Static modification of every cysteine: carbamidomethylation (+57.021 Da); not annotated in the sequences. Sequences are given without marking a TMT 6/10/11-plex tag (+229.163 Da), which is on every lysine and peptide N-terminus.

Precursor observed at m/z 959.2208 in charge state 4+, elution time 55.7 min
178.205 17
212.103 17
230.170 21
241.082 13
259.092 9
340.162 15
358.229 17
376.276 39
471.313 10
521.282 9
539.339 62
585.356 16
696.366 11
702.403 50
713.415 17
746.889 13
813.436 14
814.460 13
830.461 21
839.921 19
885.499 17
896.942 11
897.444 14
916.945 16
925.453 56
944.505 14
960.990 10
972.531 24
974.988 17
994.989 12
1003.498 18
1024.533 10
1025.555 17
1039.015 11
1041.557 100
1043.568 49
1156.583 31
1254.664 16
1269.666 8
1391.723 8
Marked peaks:
212.103	PN internal
230.170	tag ion
241.082	EE-18 internal
259.092	EE internal
340.162	PNQ internal
358.229	b1
376.276	y1
471.313	b2
521.282	y6^2
539.339	y2
585.356	b3
696.366	b11^2
702.403	y3
713.415	b4
746.889	b12^2
813.436	y4-17
814.460	b5
830.461	y4
839.921	b14^2
885.499	b6
896.942	b15^2
897.444	b15^2 isotope
916.945	b16-17^2
925.453	b16^2
944.505	y5
972.531	b7
974.988	b17^2
994.989	b18-17^2
1003.498	b18^2
1024.533	y6-17
1025.555	b8-18
1039.015	b19^2
1041.557	y6
1043.568	b8
1156.583	y7
1254.664	b10
1269.666	y8
1391.723	b11
ID: QLNQTASAPNHTADNGVGAEEETLDPNQYYK
Est. probability: 0.99
Other contenders: none
Mods: only the fixed ones
Elemental formula: C158[13C]8H255N43[15N]2O59
Intensity explained: 97%
Bond coverage: 25 of 30
From protein: Lysine--tRNA ligase (Kars1, Q99MN1)
Location: 46-76
Organism: Mus musculus
Observed mass: 3832.854 Da

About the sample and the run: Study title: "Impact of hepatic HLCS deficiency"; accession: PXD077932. This one is from Mus musculus. Conditions of this sample: run type: fraction series; material: liver; genotype: Hlcs floxed; time: 24 h fasted; tmt mix: eGFP-injected control and iCre-injected Hlcs liver knockout; fraction: 18. Digestion of the proteins employed trypsin. MS/MS on Orbitrap Fusion Lumos, fragmentation by HCD.